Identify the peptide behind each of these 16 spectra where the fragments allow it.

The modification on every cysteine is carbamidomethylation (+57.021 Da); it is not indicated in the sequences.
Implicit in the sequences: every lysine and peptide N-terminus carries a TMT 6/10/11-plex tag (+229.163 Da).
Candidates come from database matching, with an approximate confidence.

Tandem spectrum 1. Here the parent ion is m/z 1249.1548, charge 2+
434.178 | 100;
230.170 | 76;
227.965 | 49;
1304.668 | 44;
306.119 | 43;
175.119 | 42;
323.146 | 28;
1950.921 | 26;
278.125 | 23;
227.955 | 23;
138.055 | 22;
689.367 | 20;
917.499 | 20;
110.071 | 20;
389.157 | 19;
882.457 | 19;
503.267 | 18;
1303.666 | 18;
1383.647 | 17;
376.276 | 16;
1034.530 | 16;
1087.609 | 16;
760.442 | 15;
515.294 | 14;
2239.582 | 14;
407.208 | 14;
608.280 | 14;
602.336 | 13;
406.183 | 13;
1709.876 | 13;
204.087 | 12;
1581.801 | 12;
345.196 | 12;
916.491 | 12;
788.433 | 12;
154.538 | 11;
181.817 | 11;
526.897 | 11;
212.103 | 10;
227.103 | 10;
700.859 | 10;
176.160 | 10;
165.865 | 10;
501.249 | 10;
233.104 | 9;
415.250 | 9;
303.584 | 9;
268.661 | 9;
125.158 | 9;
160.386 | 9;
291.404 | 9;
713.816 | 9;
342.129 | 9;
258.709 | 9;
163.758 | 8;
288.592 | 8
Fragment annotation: {"175.119": "y1", "1034.530": "y9", "1303.666": "y12", "345.196": "b1", "503.267": "b3", "602.336": "b4", "689.367": "b5", "788.433": "b6", "916.491": "b7", "760.442": "a6", "230.170": "intact tag", "917.499": "b7 isotope", "1304.668": "y12 isotope"}
Hits:
#1 DGTVSVQYLPTAPGEYQVSVR picked at isotope +2 90%
Bonds covered: 9 of 20

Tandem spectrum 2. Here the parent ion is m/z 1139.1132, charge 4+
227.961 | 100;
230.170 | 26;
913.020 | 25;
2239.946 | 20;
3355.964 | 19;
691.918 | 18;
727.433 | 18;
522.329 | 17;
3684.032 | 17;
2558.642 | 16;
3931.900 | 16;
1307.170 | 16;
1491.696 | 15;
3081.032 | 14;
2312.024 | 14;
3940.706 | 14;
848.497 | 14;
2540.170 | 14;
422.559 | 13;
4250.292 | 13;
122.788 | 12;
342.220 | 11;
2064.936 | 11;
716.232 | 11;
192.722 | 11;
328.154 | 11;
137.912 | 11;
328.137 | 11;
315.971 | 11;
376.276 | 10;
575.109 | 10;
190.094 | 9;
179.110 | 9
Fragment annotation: {"376.276": "y1", "1307.170": "y21^2", "522.329": "b5^2", "691.918": "b8^2", "727.433": "b9^2", "848.497": "b11^2", "913.020": "b12^2", "230.170": "intact tag"}
Hits:
#1 IEDVKPIEAIEEIPAVIVESLDQSRPQEMQEEAK picked at isotope +3 45%
#2 IEDVKPIEAIEEIPAVIVESLDQ[Deamidated]SRPQEMQEEAK picked at isotope +2 5%
Either deamidation, or the instrument picked a heavier isotope.

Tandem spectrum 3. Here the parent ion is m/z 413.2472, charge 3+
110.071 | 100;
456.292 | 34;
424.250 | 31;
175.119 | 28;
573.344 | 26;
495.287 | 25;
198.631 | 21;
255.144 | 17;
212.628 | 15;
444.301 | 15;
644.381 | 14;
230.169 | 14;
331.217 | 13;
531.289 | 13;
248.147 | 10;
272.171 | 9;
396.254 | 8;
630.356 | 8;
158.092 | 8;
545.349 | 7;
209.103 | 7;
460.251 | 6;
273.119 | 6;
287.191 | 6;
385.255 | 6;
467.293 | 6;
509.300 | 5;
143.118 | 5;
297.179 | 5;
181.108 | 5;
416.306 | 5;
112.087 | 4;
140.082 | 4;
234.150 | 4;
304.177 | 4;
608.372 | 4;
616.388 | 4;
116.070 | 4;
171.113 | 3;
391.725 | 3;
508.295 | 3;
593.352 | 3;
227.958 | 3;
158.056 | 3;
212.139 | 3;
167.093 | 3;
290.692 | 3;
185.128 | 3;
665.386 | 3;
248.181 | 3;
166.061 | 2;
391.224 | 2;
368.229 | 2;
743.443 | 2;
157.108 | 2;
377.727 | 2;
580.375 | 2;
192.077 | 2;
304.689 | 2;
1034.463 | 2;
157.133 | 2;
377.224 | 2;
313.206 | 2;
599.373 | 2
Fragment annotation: {"175.119": "y1", "272.171": "y2", "385.255": "y3", "456.292": "y4", "593.352": "y5", "297.179": "y5^2", "331.217": "b1", "444.301": "b2", "573.344": "b3", "644.381": "b4", "391.224": "b5^2", "157.108": "y1-18", "158.092": "y1-17", "255.144": "y2-17", "368.229": "y3-17", "416.306": "a2", "545.349": "a3", "616.388": "a4", "157.133": "AL-28 internal", "181.108": "AH-28 internal", "185.128": "AL internal", "209.103": "AH internal", "110.071": "imm. H", "112.087": "imm. R-17", "230.169": "intact tag", "391.725": "b5^2 isotope"}
Hits:
#1 TLEAHALPR picked at isotope +1 99%
Bonds covered: 8 of 8

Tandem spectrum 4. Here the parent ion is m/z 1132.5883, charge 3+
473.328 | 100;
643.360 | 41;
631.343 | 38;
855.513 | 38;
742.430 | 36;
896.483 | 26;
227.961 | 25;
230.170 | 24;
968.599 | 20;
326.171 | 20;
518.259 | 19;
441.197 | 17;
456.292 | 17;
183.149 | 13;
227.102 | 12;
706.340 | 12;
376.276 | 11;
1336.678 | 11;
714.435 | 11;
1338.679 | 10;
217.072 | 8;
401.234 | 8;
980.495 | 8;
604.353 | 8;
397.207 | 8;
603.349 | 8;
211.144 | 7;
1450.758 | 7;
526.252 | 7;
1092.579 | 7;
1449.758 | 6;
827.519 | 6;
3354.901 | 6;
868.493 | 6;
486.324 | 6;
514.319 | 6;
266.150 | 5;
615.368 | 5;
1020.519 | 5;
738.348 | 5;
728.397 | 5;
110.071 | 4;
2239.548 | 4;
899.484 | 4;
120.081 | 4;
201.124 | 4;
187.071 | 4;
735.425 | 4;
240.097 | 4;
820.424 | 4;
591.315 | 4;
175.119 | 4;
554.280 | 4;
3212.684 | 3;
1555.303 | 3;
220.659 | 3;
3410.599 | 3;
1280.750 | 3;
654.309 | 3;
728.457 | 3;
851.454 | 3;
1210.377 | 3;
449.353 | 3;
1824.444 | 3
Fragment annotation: {"376.276": "y1", "473.328": "y2", "735.425": "y4", "1092.579": "y7", "518.259": "b2", "631.343": "b3", "728.397": "b4", "896.483": "b6", "1336.678": "b10", "1449.758": "b11", "603.349": "a3", "868.493": "a6", "266.150": "PPA internal", "326.171": "PEV internal", "397.207": "APEV internal", "441.197": "PEVD internal", "526.252": "PIDAE internal", "554.280": "PEVDI internal", "591.315": "PPAPEV internal", "654.309": "PIDAEQ internal", "120.081": "imm. F", "230.170": "intact tag", "604.353": "a3 isotope", "1450.758": "b11 isotope"}
Hits:
#1 QCLPPAPEVDIPIDAEQTVLEDFDPK picked at isotope +1 90%
Bonds covered: 10 of 25

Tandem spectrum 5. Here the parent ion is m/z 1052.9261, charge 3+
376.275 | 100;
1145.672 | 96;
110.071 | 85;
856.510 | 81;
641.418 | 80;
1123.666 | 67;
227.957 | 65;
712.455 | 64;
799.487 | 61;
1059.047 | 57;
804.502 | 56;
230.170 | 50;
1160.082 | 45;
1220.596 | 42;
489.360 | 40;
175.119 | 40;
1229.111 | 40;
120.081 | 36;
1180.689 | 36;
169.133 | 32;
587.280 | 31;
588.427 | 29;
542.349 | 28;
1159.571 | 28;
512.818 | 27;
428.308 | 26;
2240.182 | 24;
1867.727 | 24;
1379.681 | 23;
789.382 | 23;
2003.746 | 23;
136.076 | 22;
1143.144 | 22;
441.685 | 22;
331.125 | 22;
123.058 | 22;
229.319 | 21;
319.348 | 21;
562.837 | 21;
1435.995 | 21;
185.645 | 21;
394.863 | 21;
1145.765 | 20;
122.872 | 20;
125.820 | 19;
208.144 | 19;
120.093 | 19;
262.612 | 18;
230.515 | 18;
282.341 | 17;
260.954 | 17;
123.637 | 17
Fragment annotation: {"376.275": "y1", "489.360": "y2", "588.427": "y3", "804.502": "y5", "1145.672": "y10", "428.308": "b2", "542.349": "b3", "641.418": "b4", "712.455": "b5", "799.487": "b6", "856.510": "b7", "1123.666": "b10", "1180.689": "b11", "120.081": "imm. F", "230.170": "intact tag"}
Hits:
#1 VVNVASGPVAGPSFIGGSSVGGGAVSQ[Deamidated]VIK 90%
Mass error: -1.0 ppm | Bonds covered: 13 of 29

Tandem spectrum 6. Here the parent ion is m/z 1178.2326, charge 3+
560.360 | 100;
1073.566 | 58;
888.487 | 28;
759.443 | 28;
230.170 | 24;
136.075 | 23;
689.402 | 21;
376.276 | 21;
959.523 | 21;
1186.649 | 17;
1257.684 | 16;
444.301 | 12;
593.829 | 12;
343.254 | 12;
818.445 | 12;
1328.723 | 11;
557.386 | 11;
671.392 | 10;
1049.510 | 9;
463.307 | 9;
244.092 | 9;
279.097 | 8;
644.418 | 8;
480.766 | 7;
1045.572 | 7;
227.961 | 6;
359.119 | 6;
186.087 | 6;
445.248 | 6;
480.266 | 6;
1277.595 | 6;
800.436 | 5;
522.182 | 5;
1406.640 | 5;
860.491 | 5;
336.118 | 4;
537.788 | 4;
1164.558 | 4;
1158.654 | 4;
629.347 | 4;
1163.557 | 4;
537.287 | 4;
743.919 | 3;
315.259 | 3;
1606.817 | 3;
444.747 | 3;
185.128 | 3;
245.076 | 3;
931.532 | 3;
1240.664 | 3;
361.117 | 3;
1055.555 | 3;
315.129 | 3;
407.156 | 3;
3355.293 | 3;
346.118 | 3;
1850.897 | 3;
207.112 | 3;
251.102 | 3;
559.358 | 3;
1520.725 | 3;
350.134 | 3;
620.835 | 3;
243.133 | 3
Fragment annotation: {"376.276": "y1", "463.307": "y2", "560.360": "y3", "689.402": "y4", "818.445": "y5", "445.248": "y6^2", "1049.510": "y7", "1163.557": "y8", "1277.595": "y9", "1406.640": "y10", "343.254": "b1", "444.301": "b2", "557.386": "b3", "644.418": "b4", "759.443": "b5", "888.487": "b6", "959.523": "b7", "1073.566": "b8", "1186.649": "b9", "1257.684": "b10", "1328.723": "b11", "1606.817": "b13", "671.392": "y4-18", "800.436": "y5-18", "1055.555": "b8-18", "1240.664": "b10-17", "315.259": "a1", "860.491": "a6", "931.532": "a7", "1045.572": "a8", "1158.654": "a9", "185.128": "IA internal", "186.087": "AN internal", "243.133": "LE internal", "244.092": "EN internal", "245.076": "DE internal", "251.102": "YD-28 internal", "279.097": "YD internal", "315.129": "EAN internal", "336.118": "YDG internal", "346.118": "NCA internal", "350.134": "AYD internal", "359.119": "DGAD internal", "361.117": "CAE internal", "407.156": "AYDG internal", "136.075": "imm. Y", "230.170": "intact tag", "1164.558": "y8 isotope"}
Hits:
#1 ITLSDEANIAAYDGADYLENNCAEEPSK picked at isotope +1 99%
Bonds covered: 22 of 27

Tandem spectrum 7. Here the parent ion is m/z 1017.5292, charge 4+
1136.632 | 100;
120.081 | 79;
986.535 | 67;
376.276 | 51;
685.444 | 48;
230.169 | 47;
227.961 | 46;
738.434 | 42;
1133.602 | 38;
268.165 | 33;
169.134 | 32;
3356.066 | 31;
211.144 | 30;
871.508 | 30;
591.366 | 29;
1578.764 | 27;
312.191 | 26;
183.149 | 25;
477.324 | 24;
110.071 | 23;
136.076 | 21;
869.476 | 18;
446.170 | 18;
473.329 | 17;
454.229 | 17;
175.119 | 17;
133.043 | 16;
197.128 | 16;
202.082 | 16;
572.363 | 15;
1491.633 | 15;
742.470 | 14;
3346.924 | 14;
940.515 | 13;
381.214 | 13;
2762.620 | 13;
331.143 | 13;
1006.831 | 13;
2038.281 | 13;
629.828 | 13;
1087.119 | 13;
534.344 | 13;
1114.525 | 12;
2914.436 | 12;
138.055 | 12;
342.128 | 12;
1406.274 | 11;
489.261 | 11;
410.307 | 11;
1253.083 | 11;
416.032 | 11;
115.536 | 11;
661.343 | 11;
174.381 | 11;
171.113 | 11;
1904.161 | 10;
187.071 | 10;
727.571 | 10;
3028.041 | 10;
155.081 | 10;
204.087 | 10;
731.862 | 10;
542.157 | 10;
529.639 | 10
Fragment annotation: {"376.276": "y1", "477.324": "y2", "591.366": "y3", "738.434": "y4", "869.476": "y5", "940.515": "y6", "1136.632": "y8", "572.363": "b3", "685.444": "b4", "742.470": "b5", "871.508": "b6", "986.535": "b7", "1133.602": "b8", "1578.764": "b12", "169.134": "VP-28 internal", "171.113": "IG internal", "183.149": "PL-28 internal", "187.071": "GE internal", "197.128": "VP internal", "202.082": "NS internal", "211.144": "PL internal", "268.165": "PLG internal", "312.191": "TPI internal", "331.143": "CGL internal", "446.170": "CGLD internal", "454.229": "PLGGE internal", "120.081": "imm. F", "133.043": "imm. C(cam)", "230.169": "intact tag"}
Hits:
#1 LQTIGEDFCGLDVNSPLGGETPITSVPVAMFNTK picked at isotope +1 85%
Bonds covered: 14 of 33

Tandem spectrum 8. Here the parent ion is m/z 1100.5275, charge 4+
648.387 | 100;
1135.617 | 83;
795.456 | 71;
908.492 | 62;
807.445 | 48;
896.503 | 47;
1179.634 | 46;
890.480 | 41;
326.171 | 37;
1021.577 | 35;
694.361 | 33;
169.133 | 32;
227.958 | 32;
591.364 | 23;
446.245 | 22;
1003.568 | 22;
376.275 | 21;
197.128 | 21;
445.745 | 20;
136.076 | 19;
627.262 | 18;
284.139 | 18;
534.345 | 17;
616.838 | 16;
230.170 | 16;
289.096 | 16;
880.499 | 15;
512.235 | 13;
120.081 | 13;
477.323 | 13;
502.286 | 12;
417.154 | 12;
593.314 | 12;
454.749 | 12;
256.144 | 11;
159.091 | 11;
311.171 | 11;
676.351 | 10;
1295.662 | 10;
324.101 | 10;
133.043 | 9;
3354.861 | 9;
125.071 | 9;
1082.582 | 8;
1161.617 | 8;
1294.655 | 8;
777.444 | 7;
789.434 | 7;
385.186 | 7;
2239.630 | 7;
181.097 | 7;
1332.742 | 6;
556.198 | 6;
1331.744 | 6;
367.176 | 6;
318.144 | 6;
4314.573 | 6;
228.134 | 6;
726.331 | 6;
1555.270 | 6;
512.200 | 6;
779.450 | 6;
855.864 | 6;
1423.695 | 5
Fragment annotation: {"376.275": "y1", "477.323": "y2", "534.345": "y3", "591.364": "y4", "648.387": "y5", "795.456": "y6", "896.503": "y7", "1082.582": "y8", "1179.634": "y9", "1294.655": "y10", "1423.695": "y11", "446.245": "b2", "593.314": "b3", "694.361": "b4", "807.445": "b5", "908.492": "b6", "1021.577": "b7", "777.444": "y6-18", "1161.617": "y9-18", "676.351": "b4-18", "789.434": "b5-18", "890.480": "b6-18", "1003.568": "b7-18", "779.450": "a5", "880.499": "a6", "169.133": "PV-28 internal", "197.128": "PV internal", "256.144": "PW-28 internal", "284.139": "PW internal", "289.096": "CQ internal", "324.101": "YC internal", "326.171": "IDP internal", "367.176": "PWT-18 internal", "385.186": "PWT internal", "417.154": "CQQ internal", "512.235": "PVEAD internal", "627.262": "PVEADD internal", "120.081": "imm. F", "133.043": "imm. C(cam)", "136.076": "imm. Y", "159.091": "imm. W", "230.170": "intact tag", "1295.662": "y10 isotope"}
Hits:
#1 TDFTLTIDPVEADDAATYYCQQNNEDPWTFGGGTK 90%
Mass error: +11.2 ppm | Bonds covered: 17 of 34

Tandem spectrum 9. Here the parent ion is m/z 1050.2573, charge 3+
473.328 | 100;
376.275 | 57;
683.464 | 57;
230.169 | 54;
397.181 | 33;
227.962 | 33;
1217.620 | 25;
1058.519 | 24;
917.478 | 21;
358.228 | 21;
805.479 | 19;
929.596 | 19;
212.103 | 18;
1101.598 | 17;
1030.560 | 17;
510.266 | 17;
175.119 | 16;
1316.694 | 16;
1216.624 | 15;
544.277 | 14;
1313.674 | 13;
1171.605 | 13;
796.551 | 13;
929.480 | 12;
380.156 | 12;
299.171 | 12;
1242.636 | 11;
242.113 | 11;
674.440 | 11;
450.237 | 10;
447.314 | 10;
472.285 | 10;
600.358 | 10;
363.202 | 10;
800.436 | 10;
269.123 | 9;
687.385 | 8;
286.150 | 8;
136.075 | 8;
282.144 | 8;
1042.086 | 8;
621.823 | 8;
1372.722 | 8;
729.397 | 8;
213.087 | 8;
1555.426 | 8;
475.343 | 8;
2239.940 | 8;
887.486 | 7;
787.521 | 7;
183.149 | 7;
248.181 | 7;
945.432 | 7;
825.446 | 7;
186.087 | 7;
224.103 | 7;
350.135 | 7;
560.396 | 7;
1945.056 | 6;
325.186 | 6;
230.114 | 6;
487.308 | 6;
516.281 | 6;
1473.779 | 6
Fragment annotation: {"376.275": "y1", "473.328": "y2", "683.464": "y4", "796.551": "y5", "487.308": "b3", "687.385": "b5", "917.478": "b7", "1030.560": "b8", "1101.598": "b9", "1216.624": "b10", "1372.722": "b12", "299.171": "GQI internal", "230.169": "intact tag"}
Hits:
#1 SLGAETELADVGQQTLPN[Deamidated]GQIIPLPK 65%
#2 SLGAETELADVGQQTLPNGQIIPLPK picked at isotope +1 10%
Either deamidation, or the instrument picked a heavier isotope.

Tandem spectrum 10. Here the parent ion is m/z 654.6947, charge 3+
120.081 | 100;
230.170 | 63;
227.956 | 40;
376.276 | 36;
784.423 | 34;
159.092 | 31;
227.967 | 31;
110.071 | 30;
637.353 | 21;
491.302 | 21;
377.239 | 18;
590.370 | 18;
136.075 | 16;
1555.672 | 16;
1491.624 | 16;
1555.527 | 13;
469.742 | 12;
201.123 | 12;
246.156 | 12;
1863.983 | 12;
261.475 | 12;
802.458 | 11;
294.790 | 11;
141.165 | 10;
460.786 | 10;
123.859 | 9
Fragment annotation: {"376.276": "y1", "491.302": "y2", "246.156": "y2^2", "590.370": "y3", "377.239": "b1", "637.353": "b3", "784.423": "b4", "201.123": "VT internal", "120.081": "imm. F", "136.075": "imm. Y", "230.170": "intact tag"}
Hits:
#1 FPYFVTMQQVDK picked at isotope +1 99%
Bonds covered: 6 of 11

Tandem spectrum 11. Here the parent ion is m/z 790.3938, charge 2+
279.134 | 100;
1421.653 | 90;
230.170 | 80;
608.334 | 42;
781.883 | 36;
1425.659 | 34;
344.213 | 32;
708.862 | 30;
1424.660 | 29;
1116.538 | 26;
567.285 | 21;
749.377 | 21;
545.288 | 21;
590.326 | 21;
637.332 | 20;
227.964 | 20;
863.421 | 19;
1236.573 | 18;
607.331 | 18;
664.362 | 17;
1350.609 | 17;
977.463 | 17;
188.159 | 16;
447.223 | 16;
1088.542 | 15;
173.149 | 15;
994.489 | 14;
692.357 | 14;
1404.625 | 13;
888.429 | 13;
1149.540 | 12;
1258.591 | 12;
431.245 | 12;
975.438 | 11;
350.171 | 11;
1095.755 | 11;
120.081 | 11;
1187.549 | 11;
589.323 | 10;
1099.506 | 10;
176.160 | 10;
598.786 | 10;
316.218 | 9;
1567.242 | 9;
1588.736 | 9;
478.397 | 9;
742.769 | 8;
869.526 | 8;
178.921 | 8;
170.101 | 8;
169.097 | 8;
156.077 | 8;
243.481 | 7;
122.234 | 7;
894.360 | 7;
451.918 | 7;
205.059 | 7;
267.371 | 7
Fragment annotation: {"279.134": "y2", "350.171": "y3", "447.223": "y4", "888.429": "y8", "1149.540": "y10", "1236.573": "y11", "344.213": "b1", "431.245": "b2", "545.288": "b3", "692.357": "b4", "749.377": "b5", "863.421": "b6", "977.463": "b7", "567.285": "b8^2", "1116.538": "b8-17", "316.218": "a1", "664.362": "a4", "781.883": "precursor-17^2", "120.081": "imm. F", "230.170": "intact tag"}
Hits:
#1 NSNFGNNRPAPY 99%
Mass error: -0.7 ppm | Bonds covered: 10 of 11 | Peptide ends: one end was not made by the enzyme

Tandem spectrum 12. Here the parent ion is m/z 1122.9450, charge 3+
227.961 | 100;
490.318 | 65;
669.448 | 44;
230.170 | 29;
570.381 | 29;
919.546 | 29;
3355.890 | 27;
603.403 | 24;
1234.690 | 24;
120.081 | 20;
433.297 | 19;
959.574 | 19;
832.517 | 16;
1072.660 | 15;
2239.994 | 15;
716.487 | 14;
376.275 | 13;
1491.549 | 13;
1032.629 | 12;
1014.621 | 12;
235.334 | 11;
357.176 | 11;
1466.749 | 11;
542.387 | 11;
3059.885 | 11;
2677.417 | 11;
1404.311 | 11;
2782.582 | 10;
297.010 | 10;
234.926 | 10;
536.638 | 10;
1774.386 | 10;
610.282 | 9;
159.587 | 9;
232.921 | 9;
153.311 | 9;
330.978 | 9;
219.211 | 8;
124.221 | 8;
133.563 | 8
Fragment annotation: {"376.275": "y1", "433.297": "y2", "490.318": "y3", "603.403": "y4", "716.487": "y5", "959.574": "y7", "1072.660": "y8", "570.381": "b4", "669.448": "b5", "832.517": "b6", "919.546": "b7", "1032.629": "b8", "1234.690": "b10", "1014.621": "b8-18", "542.387": "a4", "357.176": "LDQ internal", "230.170": "intact tag"}
Hits:
#1 GLGLVYSISDSGSQSDLANSLLDQLIGGK picked at isotope +1 85%
Bonds covered: 13 of 28

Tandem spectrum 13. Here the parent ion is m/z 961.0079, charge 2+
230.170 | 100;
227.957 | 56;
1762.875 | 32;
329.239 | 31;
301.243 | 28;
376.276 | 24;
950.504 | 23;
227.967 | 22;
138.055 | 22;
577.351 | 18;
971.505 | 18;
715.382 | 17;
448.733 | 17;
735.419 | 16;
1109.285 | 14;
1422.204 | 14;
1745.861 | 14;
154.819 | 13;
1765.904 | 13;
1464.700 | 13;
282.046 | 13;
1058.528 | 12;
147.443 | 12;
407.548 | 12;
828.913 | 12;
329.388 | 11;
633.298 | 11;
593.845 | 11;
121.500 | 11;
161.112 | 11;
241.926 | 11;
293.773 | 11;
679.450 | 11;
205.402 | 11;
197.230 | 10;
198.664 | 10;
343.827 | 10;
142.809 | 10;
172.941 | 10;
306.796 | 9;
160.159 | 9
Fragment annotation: {"376.276": "y1", "577.351": "y4", "735.419": "y6", "950.504": "y8", "1464.700": "y12", "329.239": "b1", "715.382": "b4", "971.505": "b6", "1058.528": "b7", "301.243": "a1", "230.170": "intact tag"}
Hits:
#1 VQEQ[Deamidated]QQSQSAGGSK 80%
#2 VQ[Deamidated]EQQQSQSAGGSK 15%
Too few site-determining ions to place the modification firmly.

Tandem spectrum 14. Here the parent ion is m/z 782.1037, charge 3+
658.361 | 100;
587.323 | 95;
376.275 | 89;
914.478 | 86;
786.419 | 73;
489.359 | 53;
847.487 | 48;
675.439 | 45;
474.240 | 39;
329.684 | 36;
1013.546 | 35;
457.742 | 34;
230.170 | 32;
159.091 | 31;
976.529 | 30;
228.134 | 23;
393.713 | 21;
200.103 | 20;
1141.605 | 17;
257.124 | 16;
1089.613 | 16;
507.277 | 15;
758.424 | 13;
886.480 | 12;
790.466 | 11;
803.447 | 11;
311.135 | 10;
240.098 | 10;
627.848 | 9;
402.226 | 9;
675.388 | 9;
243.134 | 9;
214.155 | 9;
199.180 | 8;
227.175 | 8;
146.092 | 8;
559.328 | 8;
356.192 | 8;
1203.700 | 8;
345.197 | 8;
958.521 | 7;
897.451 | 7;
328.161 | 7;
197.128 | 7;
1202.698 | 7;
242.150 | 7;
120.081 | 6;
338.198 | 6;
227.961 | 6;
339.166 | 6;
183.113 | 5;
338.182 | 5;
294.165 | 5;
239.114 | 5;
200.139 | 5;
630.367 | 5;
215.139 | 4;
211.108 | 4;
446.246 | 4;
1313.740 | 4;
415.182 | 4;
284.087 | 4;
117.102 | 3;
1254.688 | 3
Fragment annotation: {"376.275": "y1", "489.359": "y2", "675.439": "y3", "790.466": "y4", "847.487": "y5", "976.529": "y6", "1089.613": "y7", "1202.698": "y8", "345.197": "b1", "474.240": "b2", "587.323": "b3", "658.361": "b4", "786.419": "b5", "914.478": "b6", "1013.546": "b7", "1141.605": "b8", "1254.688": "b9", "958.521": "y6-18", "1313.740": "y9-17", "897.451": "b6-17", "446.246": "a2", "559.328": "a3", "630.367": "a4", "758.424": "a5", "886.480": "a6", "199.180": "LL-28 internal", "200.103": "AQ internal", "200.139": "QV-28 internal", "214.155": "QL-28 internal", "215.139": "EI-28 internal", "227.175": "LL internal", "228.134": "QV internal", "242.150": "QL internal", "243.134": "EI internal", "257.124": "QQ internal", "328.161": "AQQ internal", "356.192": "QQV internal", "415.182": "LEGD internal", "159.091": "imm. W", "230.170": "intact tag", "1203.700": "y8 isotope"}
Hits:
#1 DEIAQQVQLLEGDWLK picked at isotope +1 99%
Bonds covered: 15 of 15

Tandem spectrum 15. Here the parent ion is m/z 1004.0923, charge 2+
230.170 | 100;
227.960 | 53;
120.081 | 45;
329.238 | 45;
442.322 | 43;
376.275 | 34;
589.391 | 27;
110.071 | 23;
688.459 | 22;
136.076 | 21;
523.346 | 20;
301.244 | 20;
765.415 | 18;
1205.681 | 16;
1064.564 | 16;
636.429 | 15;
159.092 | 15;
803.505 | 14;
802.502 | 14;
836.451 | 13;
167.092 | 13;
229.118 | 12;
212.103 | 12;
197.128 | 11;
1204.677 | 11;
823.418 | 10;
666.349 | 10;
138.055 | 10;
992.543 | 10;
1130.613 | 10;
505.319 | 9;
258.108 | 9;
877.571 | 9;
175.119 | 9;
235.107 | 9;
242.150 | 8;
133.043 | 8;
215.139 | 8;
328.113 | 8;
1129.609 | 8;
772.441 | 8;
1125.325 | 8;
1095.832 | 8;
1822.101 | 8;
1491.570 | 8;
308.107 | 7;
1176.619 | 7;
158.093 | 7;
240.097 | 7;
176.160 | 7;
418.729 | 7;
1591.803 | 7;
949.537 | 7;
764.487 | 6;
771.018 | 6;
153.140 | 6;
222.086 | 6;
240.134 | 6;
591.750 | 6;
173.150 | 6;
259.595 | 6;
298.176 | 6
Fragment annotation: {"376.275": "y1", "523.346": "y2", "636.429": "y3", "764.487": "y4", "877.571": "y5", "1204.677": "y8", "329.238": "b1", "442.322": "b2", "589.391": "b3", "688.459": "b4", "802.502": "b5", "1129.609": "b8", "301.244": "a1", "328.113": "PDD internal", "120.081": "imm. F", "230.170": "intact tag", "803.505": "b5 isotope", "1130.613": "b8 isotope", "1205.681": "y8 isotope"}
Hits:
#1 VLFVNPDDLQIFK picked at isotope +1 99%
Bonds covered: 10 of 12

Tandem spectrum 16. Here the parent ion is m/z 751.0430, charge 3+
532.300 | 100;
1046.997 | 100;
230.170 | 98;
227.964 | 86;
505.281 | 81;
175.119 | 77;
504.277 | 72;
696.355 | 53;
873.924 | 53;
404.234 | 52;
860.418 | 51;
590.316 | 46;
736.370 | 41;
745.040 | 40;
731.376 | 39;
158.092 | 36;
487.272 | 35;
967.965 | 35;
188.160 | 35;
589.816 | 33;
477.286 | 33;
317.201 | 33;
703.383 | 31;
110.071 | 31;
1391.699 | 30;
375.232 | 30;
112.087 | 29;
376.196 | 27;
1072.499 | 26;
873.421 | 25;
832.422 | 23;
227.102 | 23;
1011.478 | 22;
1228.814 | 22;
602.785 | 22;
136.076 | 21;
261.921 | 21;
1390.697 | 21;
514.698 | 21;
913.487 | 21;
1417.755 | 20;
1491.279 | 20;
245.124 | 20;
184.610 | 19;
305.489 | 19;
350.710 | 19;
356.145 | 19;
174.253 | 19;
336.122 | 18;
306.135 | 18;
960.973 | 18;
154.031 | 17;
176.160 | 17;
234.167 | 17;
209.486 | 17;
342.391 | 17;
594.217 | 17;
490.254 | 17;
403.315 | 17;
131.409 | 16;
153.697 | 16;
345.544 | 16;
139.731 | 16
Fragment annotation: {"175.119": "y1", "375.232": "y3", "504.277": "y4", "532.300": "y7^2", "589.816": "y8^2", "1390.697": "y10", "873.421": "y13^2", "317.201": "b1", "404.234": "b2", "505.281": "b3", "731.376": "b5", "860.418": "b6", "1072.499": "b8", "873.924": "b12^2", "158.092": "y1-17", "245.124": "y2-17", "487.272": "b3-18", "477.286": "a3", "703.383": "a5", "832.422": "a6", "745.040": "precursor-17^3", "227.102": "PE internal", "356.145": "PEE internal", "112.087": "imm. R-17", "230.170": "intact tag", "590.316": "y8^2 isotope", "1391.699": "y10 isotope"}
Hits:
#1 SSTPEEPDDSKDELSR picked at isotope +1 99%
Bonds covered: 10 of 15

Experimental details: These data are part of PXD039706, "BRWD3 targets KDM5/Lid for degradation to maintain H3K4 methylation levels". The material is from Drosophila melanogaster. Experimental condition: material: embryos; time: 18-24 h after egg laying; extract: anti-HA immunoprecipitation; mixed conditions: BRWD3-HA IP and Oregon-R control IP, 3 replicates each. The digestion used trypsin. Spectra from Orbitrap Fusion, fragmentation method HCD.